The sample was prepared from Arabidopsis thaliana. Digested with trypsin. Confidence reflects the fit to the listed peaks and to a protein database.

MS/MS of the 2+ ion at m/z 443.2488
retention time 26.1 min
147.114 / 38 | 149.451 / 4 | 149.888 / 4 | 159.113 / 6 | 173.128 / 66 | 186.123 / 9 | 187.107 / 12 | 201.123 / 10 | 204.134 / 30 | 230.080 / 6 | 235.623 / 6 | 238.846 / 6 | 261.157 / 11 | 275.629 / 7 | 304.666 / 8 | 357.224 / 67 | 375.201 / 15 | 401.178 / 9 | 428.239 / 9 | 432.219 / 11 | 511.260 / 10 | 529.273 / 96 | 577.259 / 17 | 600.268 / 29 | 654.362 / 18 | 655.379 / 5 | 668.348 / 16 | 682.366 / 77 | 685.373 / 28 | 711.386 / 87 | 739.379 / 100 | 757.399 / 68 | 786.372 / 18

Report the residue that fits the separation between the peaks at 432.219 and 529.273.
The spacing of 97.054 matches proline (P), whose residue mass is 97.053.

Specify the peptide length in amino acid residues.
The peptide is 10 residues long.

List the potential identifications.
{"SLRPGGGGGK": "99%"}

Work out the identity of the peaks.
y1 = 147.114, a2 = 173.128, y2-H2O = 186.123, y2-NH3 = 187.107, b2 = 201.123, y2 = 204.134, y3 = 261.157, b3 = 357.224, y5 = 375.201, y6 = 432.219, y7 = 529.273, y8-NH3 = 668.348, b8 = 682.366, y8 = 685.373, a9 = 711.386, b9 = 739.379

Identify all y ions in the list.
y1, y2, y3, y5, y6, y7 and y8.

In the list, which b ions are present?
b2, b3, b8 and b9.